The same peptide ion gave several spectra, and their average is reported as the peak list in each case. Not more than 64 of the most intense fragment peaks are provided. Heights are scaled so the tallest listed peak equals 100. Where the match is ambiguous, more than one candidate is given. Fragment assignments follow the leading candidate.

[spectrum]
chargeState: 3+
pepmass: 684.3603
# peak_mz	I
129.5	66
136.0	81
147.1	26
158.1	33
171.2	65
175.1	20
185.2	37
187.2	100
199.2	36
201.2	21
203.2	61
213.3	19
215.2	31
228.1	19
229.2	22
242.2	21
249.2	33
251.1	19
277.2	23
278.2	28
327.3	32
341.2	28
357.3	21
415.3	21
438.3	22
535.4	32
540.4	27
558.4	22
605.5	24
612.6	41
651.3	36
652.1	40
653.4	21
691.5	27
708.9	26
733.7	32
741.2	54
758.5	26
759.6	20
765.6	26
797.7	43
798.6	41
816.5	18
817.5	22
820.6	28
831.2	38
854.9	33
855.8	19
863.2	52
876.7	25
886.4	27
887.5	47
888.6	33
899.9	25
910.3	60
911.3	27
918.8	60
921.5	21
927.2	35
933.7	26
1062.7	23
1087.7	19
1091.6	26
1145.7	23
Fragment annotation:
| m/z | ion |
|---|---|
| 147.1 | y1 +K |
| 341.2 | y3 +PP |
| 438.3 | y4 +P |
| 535.4 | y5 +P |
| 691.5 | y6 +R |
| 820.6 | y7 +E |
| 933.7 | y8 +L |
| 1062.7 | y9 +E |
| 605.5 | y10^2 +M(+15.99) |
| 741.2 | y13^2 +DGV |
| 797.7 | y14^2 +L |
| 863.2 | y15^2 +M |
| 927.2 | y16^2 +Q |
| 199.2 | b2 +VV |
| 327.3 | b3 +Q |
| 171.2 | a2 or y3^2 |
Call: VVQMLDGVM(+15.99)ELERPPPPK
Assignment confidence: secure
Alternative assignments: none close
Modifications: oxidation on M9 | Chemical formula: C90H151N23O27S2

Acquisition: The specimen is from Zea mays. Fragment ions were generated by HCD. Fragment masses are of low resolution, good to about 0.5 m/z.